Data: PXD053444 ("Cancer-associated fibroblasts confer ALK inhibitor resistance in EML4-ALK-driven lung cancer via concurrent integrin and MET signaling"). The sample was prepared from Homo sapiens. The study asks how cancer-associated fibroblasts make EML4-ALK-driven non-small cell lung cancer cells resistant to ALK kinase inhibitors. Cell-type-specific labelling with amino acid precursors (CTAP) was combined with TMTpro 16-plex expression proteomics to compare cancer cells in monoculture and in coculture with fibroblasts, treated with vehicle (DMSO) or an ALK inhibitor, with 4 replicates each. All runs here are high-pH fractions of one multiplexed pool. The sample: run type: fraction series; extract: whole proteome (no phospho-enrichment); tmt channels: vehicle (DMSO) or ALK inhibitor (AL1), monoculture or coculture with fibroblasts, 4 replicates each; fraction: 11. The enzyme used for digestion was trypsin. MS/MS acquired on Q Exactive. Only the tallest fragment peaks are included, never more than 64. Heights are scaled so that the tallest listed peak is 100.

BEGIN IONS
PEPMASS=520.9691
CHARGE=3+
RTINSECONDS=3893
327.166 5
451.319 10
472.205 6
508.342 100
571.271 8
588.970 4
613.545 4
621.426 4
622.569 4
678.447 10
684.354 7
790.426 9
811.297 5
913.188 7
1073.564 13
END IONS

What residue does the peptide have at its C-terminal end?
K = lysine.

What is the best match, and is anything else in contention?
NIEDVIAQGIGK[TMTpro]
How sure: 99%

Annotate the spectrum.
451.319 = y1, 508.342 = y2, 621.426 = y3, 678.447 = y4, 472.205 = b4, 571.271 = b5, 684.354 = b6

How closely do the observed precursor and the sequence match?
The deviation from the calculated m/z of 520.9687 is +0.7 ppm.

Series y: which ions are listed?
y1, y2, y3 and y4.

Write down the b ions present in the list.
b4, b5 and b6.

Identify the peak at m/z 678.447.
mz=678.447; ion=y4; description=the last 4 residues (GIGK), charge 1+